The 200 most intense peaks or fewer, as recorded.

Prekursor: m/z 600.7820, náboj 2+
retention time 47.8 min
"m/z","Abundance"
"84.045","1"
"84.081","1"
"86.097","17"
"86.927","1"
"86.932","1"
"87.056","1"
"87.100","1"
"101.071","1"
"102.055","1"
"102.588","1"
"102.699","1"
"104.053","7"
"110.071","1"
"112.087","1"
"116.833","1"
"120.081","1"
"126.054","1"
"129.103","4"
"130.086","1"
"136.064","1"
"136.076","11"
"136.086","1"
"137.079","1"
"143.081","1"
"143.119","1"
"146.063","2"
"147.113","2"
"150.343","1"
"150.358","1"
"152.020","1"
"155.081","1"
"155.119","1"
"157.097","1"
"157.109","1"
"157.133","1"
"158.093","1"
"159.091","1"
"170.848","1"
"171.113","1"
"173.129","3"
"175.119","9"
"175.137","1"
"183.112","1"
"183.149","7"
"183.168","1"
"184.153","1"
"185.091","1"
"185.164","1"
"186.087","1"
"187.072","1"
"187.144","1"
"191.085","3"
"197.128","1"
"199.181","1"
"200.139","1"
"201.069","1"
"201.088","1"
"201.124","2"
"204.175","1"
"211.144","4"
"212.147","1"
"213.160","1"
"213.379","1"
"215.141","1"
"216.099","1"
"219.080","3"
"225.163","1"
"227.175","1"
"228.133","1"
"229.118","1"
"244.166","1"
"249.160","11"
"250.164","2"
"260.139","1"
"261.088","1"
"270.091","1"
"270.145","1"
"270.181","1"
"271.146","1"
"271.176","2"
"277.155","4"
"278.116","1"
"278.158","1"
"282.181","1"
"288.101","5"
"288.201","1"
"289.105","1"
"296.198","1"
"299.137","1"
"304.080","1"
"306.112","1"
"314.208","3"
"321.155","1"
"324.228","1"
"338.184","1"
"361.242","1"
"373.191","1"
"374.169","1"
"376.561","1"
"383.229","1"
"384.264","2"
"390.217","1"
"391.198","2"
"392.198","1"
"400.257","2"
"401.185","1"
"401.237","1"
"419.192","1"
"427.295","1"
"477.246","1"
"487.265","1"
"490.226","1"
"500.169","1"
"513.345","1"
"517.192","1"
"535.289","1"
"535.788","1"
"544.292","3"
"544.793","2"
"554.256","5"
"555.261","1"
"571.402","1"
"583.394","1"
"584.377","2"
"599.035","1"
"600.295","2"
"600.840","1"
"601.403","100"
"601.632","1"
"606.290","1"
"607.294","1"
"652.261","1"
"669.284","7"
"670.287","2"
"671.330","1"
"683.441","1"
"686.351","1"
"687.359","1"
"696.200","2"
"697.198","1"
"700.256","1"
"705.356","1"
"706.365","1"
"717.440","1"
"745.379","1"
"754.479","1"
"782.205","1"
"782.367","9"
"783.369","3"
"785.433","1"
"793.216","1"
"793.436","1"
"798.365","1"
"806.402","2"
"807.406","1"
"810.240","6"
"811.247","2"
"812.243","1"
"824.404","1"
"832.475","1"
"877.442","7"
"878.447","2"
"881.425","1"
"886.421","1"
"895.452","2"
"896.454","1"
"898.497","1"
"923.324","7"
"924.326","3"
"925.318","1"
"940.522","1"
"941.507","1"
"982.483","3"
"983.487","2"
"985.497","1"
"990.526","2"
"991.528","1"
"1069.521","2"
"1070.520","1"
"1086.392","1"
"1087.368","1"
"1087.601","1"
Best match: MSSIIDYTDR
Confidence: 99%
Formula: C50H81N13O19S | Calculated mass: 1199.5492 Da | Error: +0.2 ppm | Intensity explained: 35% | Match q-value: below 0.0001 | Neutral mass: 1199.549 Da
Peak assignments: y1 (175.119), y4 (554.256), y5 (669.284), y6 (782.367), y7 (895.452), y8 (982.483), y9 (1069.521), b2 (219.080), b3 (306.112), b4 (419.192), y1-H2O (157.109), y1-NH3 (158.093), y3-NH3 (374.169), y5-NH3 (652.261), y7-H2O (877.442), b2-H2O (201.069), b3-H2O (288.101), b4-H2O (401.185), a2 (191.085), a3 (278.116), a4 (391.198), int. SI-CO (173.129), int. SI-H2O (183.112), int. II-CO (199.181), int. SI (201.124), int. II (227.175), int. ID (229.118), int. SII-H2O (296.198), int. SII (314.208), int. SSII (401.237), imm. L/I (86.097), imm. M (104.053), imm. R-NH3 (112.087), imm. Y (136.076), imm. Y 13C (137.079), b3-H2O 13C (289.105), a4 13C (392.198), y4 13C (555.261), y5 13C (670.287), y6 13C (783.369), y7-H2O 13C (878.447), y7 13C (896.454), y8 13C (983.487), y9 13C (1070.520)
Likely also present: IPIATVESGWK/2 at m/z 600.83, with y1 (147.113), b2 (211.144), b3 (324.228), y3 (390.217), y4 (477.246), y5 (606.290), y6 (705.356), y7 (806.402), y9 (990.526)

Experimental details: Source organism: Maribacter sp. MAR_2009_72. Sample details: strain: MAR_2009_72 (DSM 29384); material: cells; medium: HaHa_100V with 0.3 g/L casamino acids; treatment: galactose; dose: 2 g/L; time: harvest at OD600 0.25. The proteins had been digested by trypsin. Spectra were recorded on Q Exactive HF using HCD fragmentation.